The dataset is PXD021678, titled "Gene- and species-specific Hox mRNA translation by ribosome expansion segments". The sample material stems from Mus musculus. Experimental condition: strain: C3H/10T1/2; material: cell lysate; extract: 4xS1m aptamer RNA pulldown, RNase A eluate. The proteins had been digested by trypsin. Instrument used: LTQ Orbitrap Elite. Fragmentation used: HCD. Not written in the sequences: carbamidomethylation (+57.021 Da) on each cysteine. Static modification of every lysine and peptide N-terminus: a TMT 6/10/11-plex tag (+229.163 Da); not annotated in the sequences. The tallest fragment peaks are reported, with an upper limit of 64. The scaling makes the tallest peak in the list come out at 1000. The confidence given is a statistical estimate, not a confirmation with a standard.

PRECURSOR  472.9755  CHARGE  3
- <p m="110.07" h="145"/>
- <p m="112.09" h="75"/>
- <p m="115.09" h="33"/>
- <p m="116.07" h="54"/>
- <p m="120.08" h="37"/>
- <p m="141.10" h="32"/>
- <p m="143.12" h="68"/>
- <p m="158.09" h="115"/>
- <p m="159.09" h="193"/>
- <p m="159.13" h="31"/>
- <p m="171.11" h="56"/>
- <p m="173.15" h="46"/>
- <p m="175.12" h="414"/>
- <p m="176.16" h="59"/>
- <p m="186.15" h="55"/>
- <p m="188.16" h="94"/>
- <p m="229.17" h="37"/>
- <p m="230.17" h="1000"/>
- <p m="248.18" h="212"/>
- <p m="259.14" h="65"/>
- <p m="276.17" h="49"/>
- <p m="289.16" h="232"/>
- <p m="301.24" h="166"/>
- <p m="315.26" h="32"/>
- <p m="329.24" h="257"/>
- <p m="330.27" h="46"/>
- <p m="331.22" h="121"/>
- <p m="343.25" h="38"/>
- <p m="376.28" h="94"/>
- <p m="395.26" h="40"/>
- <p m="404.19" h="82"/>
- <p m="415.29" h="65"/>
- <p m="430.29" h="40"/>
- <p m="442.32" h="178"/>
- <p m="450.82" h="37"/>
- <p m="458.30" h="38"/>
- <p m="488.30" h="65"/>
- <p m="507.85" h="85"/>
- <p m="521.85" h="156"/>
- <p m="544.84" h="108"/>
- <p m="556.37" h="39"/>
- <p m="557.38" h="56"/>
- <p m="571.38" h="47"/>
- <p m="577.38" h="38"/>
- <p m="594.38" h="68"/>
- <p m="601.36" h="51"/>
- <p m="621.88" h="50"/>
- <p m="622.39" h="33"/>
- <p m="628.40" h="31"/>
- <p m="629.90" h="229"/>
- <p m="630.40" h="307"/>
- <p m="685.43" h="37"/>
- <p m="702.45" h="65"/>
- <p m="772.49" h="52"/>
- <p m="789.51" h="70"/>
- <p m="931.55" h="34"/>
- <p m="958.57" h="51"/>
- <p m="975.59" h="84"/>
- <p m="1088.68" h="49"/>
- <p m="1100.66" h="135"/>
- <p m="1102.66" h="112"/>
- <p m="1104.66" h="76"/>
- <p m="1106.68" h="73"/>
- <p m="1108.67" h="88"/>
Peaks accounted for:
immonium R-NH3 112.09
y1-NH3 158.09
immonium W 159.09
y1 175.12
cleaved tag 230.17
y2-NH3 259.14
y2 276.17
a1 301.24
b1 329.24
y5^2+ 395.26
b2 442.32
y6^2+ 488.30
b5^2+ 521.85
y7^2+ 544.84
b6^2+ 571.38
int. WGK 601.36
b3 628.40
b4 685.43
y5-NH3 772.49
y5 789.51
y6-NH3 958.57
y6 975.59
y7 1088.68
First choice: VIWGKVTR - near certain, 99%
PTMs: only the fixed ones
Calculated mass: 1415.9018 Da
Precursor error: +2.0 ppm
Bonds covered: 7 of 7
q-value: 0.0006
Protein's organism: Mus musculus